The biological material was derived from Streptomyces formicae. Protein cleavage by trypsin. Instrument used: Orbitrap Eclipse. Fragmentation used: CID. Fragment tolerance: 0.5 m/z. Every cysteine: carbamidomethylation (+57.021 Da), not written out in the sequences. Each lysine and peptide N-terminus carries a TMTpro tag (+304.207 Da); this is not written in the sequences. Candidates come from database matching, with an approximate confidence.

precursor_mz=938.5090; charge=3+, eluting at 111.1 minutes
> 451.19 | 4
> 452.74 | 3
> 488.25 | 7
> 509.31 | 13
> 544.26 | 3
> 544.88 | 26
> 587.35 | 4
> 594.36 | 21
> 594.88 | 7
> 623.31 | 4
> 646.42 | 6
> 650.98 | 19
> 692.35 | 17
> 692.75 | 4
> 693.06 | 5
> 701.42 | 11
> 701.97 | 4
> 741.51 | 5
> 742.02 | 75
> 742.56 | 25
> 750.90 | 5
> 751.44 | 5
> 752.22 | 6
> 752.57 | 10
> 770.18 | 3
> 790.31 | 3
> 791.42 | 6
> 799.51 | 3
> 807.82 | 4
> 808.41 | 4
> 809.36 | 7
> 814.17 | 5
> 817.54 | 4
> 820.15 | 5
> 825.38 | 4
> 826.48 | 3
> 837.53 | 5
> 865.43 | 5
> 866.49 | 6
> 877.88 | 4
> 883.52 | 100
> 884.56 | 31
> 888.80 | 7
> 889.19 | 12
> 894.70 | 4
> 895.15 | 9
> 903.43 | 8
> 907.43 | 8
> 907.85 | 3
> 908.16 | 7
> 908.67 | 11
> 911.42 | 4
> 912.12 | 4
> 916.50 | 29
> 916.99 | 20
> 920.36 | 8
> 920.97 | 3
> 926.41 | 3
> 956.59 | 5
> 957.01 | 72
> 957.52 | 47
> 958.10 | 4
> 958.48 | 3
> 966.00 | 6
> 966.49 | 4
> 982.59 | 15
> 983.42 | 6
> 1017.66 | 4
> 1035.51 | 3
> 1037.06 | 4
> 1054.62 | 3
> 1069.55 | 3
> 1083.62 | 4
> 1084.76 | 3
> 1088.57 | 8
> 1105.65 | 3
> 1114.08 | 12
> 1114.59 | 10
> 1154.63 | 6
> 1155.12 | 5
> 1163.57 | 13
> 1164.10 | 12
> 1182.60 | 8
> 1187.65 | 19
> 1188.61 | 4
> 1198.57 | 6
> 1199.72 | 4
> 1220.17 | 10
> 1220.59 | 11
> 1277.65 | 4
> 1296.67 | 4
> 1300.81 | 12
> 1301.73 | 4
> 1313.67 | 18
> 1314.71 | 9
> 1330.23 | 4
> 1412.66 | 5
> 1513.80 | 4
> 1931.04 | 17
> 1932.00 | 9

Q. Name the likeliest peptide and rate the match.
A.
* ADVGGEALAVLTVDDTVPQAVLNEL | 99%

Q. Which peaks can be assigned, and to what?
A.
- y8, 883.52
- b13-H2O++, 742.02
- b17-H2O++, 957.01
- y8 isotope, 884.56
- b16++, 916.50
- b9++, 544.88
- b10++, 594.36
- b11++, 650.98
- b10, 1187.65
- y12, 1313.67
- b12-H2O++, 692.35
- b17, 1931.04
- y9, 982.59
- b21++, 1163.57
- b8++, 509.31
- b11, 1300.81
- b20++, 1114.08
- b12++, 701.42
- b22++, 1220.59
- y12 isotope, 1314.71
- b17 isotope, 1932.00
- b9, 1088.57
- b16-H2O++, 907.43
- y4, 488.25
- b17++, 966.00
- y11, 1198.57
- y9 isotope, 983.42
- b21-H2O++, 1154.63
- y13, 1412.66
- b10 isotope, 1188.61
- y5, 587.35
- b11 isotope, 1301.73
- y12-NH3, 1296.67
- y11 isotope, 1199.72
- y10, 1083.62
- y14, 1513.80
- b8, 1017.66
- b19-H2O++, 1069.55

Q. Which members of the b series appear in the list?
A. b8, b9, b10, b11, b12, b16, b17, b20, b21 and b22.

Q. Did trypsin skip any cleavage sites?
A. None present.